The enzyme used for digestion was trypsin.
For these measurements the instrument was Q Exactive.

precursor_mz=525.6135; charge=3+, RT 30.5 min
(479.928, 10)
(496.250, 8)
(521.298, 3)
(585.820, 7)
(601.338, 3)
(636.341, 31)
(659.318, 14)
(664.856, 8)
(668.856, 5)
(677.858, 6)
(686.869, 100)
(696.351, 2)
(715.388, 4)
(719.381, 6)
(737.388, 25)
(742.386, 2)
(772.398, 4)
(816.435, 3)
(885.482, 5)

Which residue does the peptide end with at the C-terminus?
Arginine, written R.

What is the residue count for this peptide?
13 residues.

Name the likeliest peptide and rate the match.
TTTTERILYYTGR
Posterior probability: 99%
Next best: none

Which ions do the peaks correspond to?
y4	496.250
y5	659.318
y6	772.398
y7	885.482
y8++	521.298
y9++	585.820
y10++	636.341
y11++	686.869
y12++	737.388
y11-H2O++	677.858

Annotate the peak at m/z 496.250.
The ion y4 accounts for m/z 496.250: the last 4 residues (YTGR), charge 1+.

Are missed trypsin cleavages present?
Yes, 1; the enzyme did not cut after R6.

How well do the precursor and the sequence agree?
We calculate m/z 525.6106, so the error is +5.5 ppm.

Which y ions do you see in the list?
y4, y5, y6, y7, y8, y9, y10, y11 and y12.